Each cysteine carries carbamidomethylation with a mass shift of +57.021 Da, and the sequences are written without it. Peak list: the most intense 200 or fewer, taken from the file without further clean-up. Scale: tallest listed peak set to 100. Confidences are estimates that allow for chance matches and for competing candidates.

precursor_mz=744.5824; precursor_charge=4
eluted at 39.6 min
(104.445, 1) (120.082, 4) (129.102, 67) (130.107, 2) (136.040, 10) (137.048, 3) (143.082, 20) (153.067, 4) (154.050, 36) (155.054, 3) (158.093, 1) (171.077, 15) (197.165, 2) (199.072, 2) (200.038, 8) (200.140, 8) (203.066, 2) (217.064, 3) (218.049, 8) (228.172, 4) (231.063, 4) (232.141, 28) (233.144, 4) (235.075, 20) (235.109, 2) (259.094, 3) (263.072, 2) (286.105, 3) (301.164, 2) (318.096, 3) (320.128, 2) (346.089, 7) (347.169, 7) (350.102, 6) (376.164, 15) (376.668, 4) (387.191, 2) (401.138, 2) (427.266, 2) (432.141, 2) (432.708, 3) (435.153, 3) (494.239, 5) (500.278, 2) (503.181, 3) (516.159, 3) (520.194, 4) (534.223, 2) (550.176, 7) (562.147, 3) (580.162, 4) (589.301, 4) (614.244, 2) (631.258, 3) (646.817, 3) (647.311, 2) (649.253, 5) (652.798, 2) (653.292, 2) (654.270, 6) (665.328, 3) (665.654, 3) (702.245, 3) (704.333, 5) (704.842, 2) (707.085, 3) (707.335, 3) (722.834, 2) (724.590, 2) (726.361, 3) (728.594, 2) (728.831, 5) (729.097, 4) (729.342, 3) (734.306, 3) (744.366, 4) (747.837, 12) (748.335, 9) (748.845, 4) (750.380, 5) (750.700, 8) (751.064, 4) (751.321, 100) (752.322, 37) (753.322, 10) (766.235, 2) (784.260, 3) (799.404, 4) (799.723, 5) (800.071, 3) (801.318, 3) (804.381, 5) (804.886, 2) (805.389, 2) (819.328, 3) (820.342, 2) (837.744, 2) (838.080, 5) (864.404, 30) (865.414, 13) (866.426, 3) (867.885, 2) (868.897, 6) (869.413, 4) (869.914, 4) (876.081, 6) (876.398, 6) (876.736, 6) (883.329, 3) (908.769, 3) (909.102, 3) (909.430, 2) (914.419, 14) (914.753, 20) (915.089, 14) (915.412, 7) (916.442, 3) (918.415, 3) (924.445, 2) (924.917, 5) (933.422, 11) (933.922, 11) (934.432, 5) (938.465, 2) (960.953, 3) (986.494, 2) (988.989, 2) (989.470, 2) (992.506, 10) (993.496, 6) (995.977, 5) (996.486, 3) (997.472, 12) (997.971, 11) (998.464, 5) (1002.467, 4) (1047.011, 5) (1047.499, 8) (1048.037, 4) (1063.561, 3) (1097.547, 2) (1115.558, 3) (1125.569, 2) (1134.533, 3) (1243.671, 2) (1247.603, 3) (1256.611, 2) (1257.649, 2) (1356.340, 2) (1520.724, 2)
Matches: {"SM(ox)DDDFGVVKEEISDDNAKLPCFN(deam)GR": "high"}
Calculated monoisotopic mass: 2974.2961 Da
Mass error: +1.5 ppm
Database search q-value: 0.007
Residues the ladder does not order: S1-M2, G25-R26
Interpreted peaks: y6+ (751.321) | y6+ iso1 (752.322) | y7+ (864.404) | y2+ (232.141) | y24+++ iso1 (914.753) | b2+ (235.075) | b2-CH4SO+ (171.077) | y6++ (376.164) | y24+++ (914.419) | y24+++ iso2 (915.089) | y7+ iso1 (865.414) | y17++ (997.472) | y13++ (747.837) | y16++ (933.422) | y16++ iso1 (933.922) | y17++ iso1 (997.971) | y8+ (992.506) | y6+ iso2 (753.322) | y13++ iso1 (748.335) | internal AK (200.140) | internal DDD (346.089) | y3+ (347.169) | b24+++ (915.412) | y23+++ (876.081) | y5+ (654.270) | b3+ (350.102) | y15++ (868.897) | y16++ iso2 (934.432) | y4+ (494.239) | y14++ (804.381) | y17++ iso2 (998.464) | y18++ (1047.011) | y12++ (704.333) | y22+++ iso1 (838.080) | y16-NH3++ (924.917) | y20+++ (750.380) | y6++ iso1 (376.668) | b5+ (580.162) | F immonium (120.082) | y10++ (589.301) | internal VK (228.172) | internal DD (231.063) | y21+++ (799.404) | y2+ iso1 (233.144) | y17+++ (665.328) | b3-CH4SO+ (286.105) | b2-H2O+ (217.064) | b7+ (784.260) | b5-H2O+ (562.147) | b5-CH4SO+ (516.159) | y6-NH3+ (734.306) | y22-NH3++ (1247.603) | y11++ (646.817) | b8+ (883.329) | y7++ (432.708) | internal SDD (318.096) | internal EE (259.094) | y9+ (1063.561) | internal DDFG (435.153) | internal M(ox)D (263.072) | internal DFG (320.128) | y22+++ (837.744) | internal SD (203.066) | y14++ iso2 (805.389) | b7-H2O+ (766.235) | internal KEEI (500.278) | internal SDDN (432.141) | internal KEE (387.191) | y14++ iso1 (804.886) | y1-NH3+ (158.093)

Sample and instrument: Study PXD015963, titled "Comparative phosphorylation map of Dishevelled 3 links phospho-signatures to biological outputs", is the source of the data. Organism of origin: Homo sapiens. Experimental condition: strain: HEK293T; material: cells, anti-FLAG immunoprecipitate (DVL3 gel band); genotype: FLAG-DVL3 overexpression; treatment: Aurora A co-expression; extract: TiO2 phosphopeptide enrichment. Peptides were produced with trypsin as the protease. Instrument used: LTQ Orbitrap Elite. Fragmentation used: HCD.